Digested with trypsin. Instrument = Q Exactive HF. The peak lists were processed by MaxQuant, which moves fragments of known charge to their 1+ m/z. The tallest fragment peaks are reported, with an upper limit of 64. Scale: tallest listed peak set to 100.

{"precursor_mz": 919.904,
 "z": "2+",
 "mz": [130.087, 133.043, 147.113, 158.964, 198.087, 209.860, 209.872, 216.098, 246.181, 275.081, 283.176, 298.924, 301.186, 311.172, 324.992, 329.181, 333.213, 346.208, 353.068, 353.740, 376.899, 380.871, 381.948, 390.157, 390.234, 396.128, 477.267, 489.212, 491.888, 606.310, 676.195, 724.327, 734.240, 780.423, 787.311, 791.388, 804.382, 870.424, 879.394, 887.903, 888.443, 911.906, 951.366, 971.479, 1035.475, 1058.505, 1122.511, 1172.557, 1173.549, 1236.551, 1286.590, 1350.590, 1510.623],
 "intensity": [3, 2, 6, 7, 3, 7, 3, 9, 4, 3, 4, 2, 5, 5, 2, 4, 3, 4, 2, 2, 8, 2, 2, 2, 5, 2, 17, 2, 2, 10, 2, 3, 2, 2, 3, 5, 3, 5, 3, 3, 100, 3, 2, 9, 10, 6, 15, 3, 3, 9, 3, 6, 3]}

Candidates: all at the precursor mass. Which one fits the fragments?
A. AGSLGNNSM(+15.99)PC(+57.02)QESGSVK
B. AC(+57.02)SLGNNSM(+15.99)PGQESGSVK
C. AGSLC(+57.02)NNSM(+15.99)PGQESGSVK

C.

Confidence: firm
Fragment ions: 130.087 [y1-NH3], 133.043 [imm. C(cam)], 147.113 [y1], 198.087 [b3-H2O], 216.098 [b3], 246.181 [y2], 275.081 [internal C(+57.02)N], 301.186 [a4], 311.172 [b4-H2O], 329.181 [b4], 333.213 [y3], 390.234 [y4], 477.267 [y5], 489.212 [b5], 606.310 [y6], 787.311 [b8-NH3], 791.388 [y8], 870.424 [y9-H2O], 887.903 [precursor-CH4SO(2+)], 888.443 [y9], 951.366 [b9], 971.479 [y10-CH4SO], 1035.475 [y10], 1058.505 [y11-CH4SO], 1122.511 [y11], 1172.557 [y12-CH4SO], 1236.551 [y12], 1286.590 [y13-CH4SO], 1350.590 [y13], 1510.623 [y14]